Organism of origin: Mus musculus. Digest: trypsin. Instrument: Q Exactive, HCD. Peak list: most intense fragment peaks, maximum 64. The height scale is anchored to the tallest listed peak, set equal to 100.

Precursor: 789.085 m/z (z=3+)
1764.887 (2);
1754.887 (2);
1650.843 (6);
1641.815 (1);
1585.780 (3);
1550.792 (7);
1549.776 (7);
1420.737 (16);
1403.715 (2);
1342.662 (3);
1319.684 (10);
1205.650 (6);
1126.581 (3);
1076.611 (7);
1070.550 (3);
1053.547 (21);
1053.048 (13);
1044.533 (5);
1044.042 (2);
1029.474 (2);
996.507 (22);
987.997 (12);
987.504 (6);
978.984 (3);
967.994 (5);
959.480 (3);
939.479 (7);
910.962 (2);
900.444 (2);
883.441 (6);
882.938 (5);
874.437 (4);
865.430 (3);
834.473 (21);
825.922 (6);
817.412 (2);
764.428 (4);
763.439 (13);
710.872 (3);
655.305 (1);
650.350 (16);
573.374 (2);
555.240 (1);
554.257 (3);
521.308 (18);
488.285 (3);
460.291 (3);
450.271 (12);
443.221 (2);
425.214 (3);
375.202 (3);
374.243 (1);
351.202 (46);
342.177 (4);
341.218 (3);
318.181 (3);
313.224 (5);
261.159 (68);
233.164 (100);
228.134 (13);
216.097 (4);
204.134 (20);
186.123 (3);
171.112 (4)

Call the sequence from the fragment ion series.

The precursor ion (m/z 789.085, charge 3+) has a neutral mass of 2364.233 Da.

Stepping through the y ions from the C-terminus, beginning from water plus a proton (19.018):
y2 204.134: +185.116 = possibly G + K (order not shown)
y3 351.202: +147.068 = F
y4 450.271: +99.069 = V
y5 521.308: +71.037 = A
y6 650.350: +129.042 = E
y7 763.439: +113.089 = L/I
y8 834.473: +71.034 = A
y 1076.611: +242.138 = possibly E + L/I, or K + N (order not shown)
y 1205.650: +129.039 = E
y 1319.684: +114.034 = N
y 1420.737: +101.053 = T
y 1549.776: +129.039 = E
y 1650.843: +101.067 = T
y 1764.887: +114.044 = N
End of the y ladder to MH+: 600.35 = unidentified residues

Start at 1.007 (a proton) and follow the b series from the N-terminus:
b2 261.159: +260.152 = possibly F + L/I (order not shown)
b3 374.243: +113.084 = L/I
b 488.285: +114.042 = perhaps N, or G + G

Joining the ladders at b 488.285 and y 1764.887: 113.08 = L/I

Together the steps give [gap 260.152]L[gap 114.042]LNTETNE[gap 242.138]ALEAVF[gap 185.116], with each open stretch written as its mass. L = Leu or Ile.

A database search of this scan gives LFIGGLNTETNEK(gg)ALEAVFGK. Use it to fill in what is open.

The gap of 260.152 is LF, calculated 260.152.
The gap of 114.042 is GG, calculated 114.043.
The gap of 242.138 is K(gg), calculated 242.138.
The gap of 185.116 is GK, calculated 185.116.
The whole peptide comes to 2364.233 Da, against 2364.233 measured.

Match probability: 99%
Ion assignments:
ion	m/z
y2+	204.134
y3+	351.202
y4+	450.271
y5+	521.308
y6+	650.350
y7+	763.439
y8+	834.473
y9+	1076.611
y10+	1205.650
y11+	1319.684
y12+	1420.737
y12++	710.872
y13+	1549.776
y14+	1650.843
y14++	825.922
y15+	1764.887
y15++	882.938
y16++	939.479
y17++	967.994
y18++	996.507
y19++	1053.048
y20++	1126.581
b2+	261.159
b3+	374.243
b5+	488.285
y2-H2O+	186.123
y12-NH3+	1403.715
y14-NH3++	817.412
y15-NH3++	874.437
y17-NH3++	959.480
y18-H2O++	987.504
y18-NH3++	987.997
y19-H2O++	1044.042
y19-NH3++	1044.533
b14-NH3+	1585.780
a2+	233.164
a5+	460.291
int. IG	171.112
int. NT	216.097
int. LN	228.134
int. FIG	318.181
int. IGGL	341.218
int. GGLN	342.177
int. FIGG	375.202
int. EK(gg)A-H2O	425.214
int. EK(gg)A	443.221
y15++ iso1	883.441
y19++ iso1	1053.547
y13+ iso1	1550.792